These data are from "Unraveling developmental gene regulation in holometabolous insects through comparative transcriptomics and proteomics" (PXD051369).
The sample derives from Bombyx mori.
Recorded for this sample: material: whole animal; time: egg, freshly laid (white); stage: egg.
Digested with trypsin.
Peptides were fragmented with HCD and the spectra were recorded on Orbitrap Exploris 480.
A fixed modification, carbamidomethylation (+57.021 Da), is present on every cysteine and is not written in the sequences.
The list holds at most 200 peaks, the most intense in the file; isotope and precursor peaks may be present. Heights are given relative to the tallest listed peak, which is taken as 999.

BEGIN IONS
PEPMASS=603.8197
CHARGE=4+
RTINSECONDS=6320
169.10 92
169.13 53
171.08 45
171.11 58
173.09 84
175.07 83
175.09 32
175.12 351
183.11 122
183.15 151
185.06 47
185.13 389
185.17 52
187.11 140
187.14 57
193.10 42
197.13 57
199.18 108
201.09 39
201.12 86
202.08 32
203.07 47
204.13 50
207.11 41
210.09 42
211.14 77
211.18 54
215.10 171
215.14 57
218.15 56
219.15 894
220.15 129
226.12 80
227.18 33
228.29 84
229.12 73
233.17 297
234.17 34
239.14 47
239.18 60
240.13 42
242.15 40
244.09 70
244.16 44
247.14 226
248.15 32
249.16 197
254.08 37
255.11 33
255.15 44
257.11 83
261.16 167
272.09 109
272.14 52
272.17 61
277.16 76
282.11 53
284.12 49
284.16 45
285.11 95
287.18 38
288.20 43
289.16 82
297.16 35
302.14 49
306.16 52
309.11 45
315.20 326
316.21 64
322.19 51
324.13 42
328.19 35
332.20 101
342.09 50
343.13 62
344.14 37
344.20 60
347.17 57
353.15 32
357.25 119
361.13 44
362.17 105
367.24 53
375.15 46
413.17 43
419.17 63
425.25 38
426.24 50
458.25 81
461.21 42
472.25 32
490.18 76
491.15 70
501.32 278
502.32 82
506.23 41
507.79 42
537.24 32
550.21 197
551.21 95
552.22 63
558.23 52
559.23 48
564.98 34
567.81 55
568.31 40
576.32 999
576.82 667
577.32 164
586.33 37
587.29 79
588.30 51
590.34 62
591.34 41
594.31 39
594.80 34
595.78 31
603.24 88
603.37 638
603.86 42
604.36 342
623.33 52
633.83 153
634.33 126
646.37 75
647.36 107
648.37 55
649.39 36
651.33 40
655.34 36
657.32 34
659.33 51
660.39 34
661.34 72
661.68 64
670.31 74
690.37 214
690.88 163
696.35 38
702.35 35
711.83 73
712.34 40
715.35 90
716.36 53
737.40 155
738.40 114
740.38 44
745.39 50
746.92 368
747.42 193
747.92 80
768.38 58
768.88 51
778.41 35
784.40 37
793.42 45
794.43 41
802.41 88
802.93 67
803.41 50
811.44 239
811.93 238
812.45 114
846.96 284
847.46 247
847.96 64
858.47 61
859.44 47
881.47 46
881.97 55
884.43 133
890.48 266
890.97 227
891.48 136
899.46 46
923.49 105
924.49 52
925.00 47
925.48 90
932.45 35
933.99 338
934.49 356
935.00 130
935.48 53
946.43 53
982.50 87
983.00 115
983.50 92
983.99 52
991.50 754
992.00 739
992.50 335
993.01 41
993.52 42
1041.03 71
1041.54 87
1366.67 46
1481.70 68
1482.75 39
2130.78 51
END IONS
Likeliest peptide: ALFVDSSAELIDHRLEDIVNR, 0.99
Mods: none | Molecular formula: C105H170N30O35 | Calculated mass: 2411.2445 Da | Explained intensity: 58% | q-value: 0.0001 | Protein match: 26S proteasome non-ATPase regulatory subunit 1 (A0A8R2AM35) | Protein positions: 115-135 | Taxon: Bombyx mori | Residues whose order the peaks leave open: A1-L2, E16-D17, I18-V19
Interpreted peaks: internal AE-CO 173.09; internal SS 175.07; y1 175.12; internal DS-H2O 185.06; b2 185.13; internal VD-CO 187.11; internal LI-CO 199.18; internal AE 201.09; internal ID-CO 201.12; internal DS 203.07; internal VD 215.10; internal FV-CO 219.15; internal FV-CO 13C 220.15; internal LI 227.18; internal ID 229.12; internal LF-CO 233.17; internal LF-CO 13C 234.17; internal FV 247.14; internal LF 261.16; y2-NH3 272.14; internal VDS-H2O 284.12; y2 289.16; internal VDS 302.14; b3 332.20; internal FVD 362.17; internal SSAE 375.15; y4 501.32; y4 13C 502.32; y8²⁺ 507.79; y14³⁺ 564.98; y9-NH3²⁺ 567.81; y9-NH3²⁺ 13C 568.31; y9²⁺ 576.32; y9²⁺ 13C 576.82; y9²⁺ 13C2 577.32; y10²⁺ 633.83; y10²⁺ 13C 634.33; y17³⁺ 661.34; y17³⁺ 13C 661.68; y11²⁺ 690.37; y11²⁺ 13C 690.88; b7-H2O 702.35; y6 745.39; y12²⁺ 746.92; y12²⁺ 13C 747.42; y12²⁺ 13C2 747.92; y13-NH3²⁺ 802.93; y13²⁺ 811.44; y13²⁺ 13C 811.93; y14²⁺ 846.96; y14²⁺ 13C 847.46; y14²⁺ 13C2 847.96; y7 858.47; y15-H2O²⁺ 881.47; y15-H2O²⁺ 13C 881.97; y15²⁺ 890.48; y16-NH3²⁺ 925.48; y16²⁺ 933.99; y16²⁺ 13C 934.49; y16²⁺ 13C2 935.00; y17-H2O²⁺ 982.50; y17-NH3²⁺ 983.00; y17-NH3²⁺ 13C 983.50; y17²⁺ 991.50; y17²⁺ 13C 992.00; y17²⁺ 13C2 992.50; y17²⁺ 13C3 993.01; y18²⁺ 1041.03; y18²⁺ 13C 1041.54